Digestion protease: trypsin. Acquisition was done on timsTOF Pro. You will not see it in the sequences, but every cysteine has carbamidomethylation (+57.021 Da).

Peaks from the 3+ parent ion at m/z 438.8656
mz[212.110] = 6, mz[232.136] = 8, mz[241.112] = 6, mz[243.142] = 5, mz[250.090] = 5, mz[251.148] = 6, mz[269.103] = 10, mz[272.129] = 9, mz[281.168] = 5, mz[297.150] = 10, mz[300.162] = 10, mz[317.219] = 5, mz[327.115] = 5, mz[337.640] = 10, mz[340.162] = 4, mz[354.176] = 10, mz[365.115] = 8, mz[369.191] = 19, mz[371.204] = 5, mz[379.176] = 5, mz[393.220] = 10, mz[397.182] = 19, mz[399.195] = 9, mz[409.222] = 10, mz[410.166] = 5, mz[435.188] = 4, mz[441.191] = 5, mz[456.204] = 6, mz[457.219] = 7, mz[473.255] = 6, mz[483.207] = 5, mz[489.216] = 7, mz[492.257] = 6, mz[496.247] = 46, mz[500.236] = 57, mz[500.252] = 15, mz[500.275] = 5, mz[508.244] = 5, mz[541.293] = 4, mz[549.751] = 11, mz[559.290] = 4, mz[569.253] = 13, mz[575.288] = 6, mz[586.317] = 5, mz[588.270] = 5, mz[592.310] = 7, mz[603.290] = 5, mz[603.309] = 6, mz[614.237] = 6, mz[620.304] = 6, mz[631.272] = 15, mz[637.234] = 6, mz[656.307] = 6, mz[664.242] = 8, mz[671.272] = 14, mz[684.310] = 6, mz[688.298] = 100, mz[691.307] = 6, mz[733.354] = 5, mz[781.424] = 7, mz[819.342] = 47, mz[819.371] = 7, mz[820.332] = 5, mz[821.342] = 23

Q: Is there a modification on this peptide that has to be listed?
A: No, nothing to report.

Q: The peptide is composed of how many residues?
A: A total of 14 residues.

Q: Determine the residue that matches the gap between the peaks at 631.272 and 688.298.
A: Observed difference: 57.026. Matching residue: glycine (G). Residue mass: 57.021.

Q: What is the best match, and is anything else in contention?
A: {"PAGGGGVMGMMHGR": "99%"}

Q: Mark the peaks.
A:
  232.14 y2
  241.11 int(MH-CO)
  269.10 int(MH)
  340.16 b5
  379.18 b6-H2O
  397.18 b6
  483.21 y4-NH3
  496.25 b7
  500.24 y4
  631.27 y5
  671.27 y6-NH3
  684.31 b9
  688.30 y6
  819.34 y7

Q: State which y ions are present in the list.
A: y2, y4, y5, y6 and y7.